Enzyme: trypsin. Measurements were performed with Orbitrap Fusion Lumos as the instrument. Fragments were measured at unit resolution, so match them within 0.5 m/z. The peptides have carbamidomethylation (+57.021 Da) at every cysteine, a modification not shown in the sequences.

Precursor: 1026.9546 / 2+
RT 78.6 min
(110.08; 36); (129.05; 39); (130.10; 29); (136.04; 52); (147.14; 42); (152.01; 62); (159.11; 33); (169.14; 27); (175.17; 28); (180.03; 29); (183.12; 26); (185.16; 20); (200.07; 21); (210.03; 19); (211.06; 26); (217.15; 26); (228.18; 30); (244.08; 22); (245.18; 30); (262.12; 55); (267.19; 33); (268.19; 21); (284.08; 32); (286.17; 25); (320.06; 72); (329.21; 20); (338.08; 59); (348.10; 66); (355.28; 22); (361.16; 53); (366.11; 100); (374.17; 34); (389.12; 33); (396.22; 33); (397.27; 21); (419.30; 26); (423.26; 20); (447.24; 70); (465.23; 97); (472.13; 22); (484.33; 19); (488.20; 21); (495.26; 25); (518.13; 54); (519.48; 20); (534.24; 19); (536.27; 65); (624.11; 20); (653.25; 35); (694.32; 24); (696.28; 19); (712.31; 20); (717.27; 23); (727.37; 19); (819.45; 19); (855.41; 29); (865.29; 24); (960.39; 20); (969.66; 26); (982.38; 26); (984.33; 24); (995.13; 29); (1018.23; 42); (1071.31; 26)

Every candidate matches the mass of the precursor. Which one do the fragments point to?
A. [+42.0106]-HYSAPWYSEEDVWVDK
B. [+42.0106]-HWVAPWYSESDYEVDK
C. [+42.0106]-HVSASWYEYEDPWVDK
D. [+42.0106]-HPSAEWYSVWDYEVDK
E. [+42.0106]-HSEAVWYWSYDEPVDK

The answer is B. Ion types: b and y; matched: 6 for A, 13 for B, 5 for C, 5 for D and 7 for E.

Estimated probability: 0.85
Annotated peaks:
y1: 147.14
y2: 262.12
y3: 361.16
y5: 653.25
y7: 855.41
y8: 984.33
y9: 1071.31
b1: 180.03
b2: 366.11
b3: 465.23
b4: 536.27
b6: 819.45
b7: 982.38
y1-H2O: 129.05
y2-H2O: 244.08
y2-NH3: 245.18
b2-H2O: 348.10
b3-H2O: 447.24
a1: 152.01
a2: 338.08
precursor-H2O++: 1018.23
imm. H: 110.08
imm. Y: 136.04
imm. W: 159.11